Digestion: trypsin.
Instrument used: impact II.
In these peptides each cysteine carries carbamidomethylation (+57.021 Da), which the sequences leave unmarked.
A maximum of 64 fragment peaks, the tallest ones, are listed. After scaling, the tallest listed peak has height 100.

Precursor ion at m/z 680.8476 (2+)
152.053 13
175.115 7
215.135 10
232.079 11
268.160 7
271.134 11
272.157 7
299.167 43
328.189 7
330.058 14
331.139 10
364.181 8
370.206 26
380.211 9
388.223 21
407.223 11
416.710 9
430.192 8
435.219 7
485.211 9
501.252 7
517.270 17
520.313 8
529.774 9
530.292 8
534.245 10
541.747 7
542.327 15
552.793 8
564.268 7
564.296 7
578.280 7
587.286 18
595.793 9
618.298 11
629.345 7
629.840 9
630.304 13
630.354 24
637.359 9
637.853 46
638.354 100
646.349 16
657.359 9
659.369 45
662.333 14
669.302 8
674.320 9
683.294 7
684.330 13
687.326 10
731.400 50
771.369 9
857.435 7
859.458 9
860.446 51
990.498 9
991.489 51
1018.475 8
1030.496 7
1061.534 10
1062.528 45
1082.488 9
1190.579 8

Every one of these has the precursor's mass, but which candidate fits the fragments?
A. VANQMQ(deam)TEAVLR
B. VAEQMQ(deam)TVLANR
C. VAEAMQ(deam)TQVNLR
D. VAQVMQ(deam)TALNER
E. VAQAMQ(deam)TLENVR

Answer: E (VAQAMQ(deam)TLENVR).

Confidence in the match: 0.99
Matched peaks: {"299.167": "b3", "370.206": "b4", "388.223": "y3", "501.252": "b5", "517.270": "y4", "587.286": "y10-NH3(2+)", "595.793": "y10(2+)", "630.354": "y5", "731.400": "y6", "860.446": "y7", "991.489": "y8", "1062.528": "y9", "1190.579": "y10"}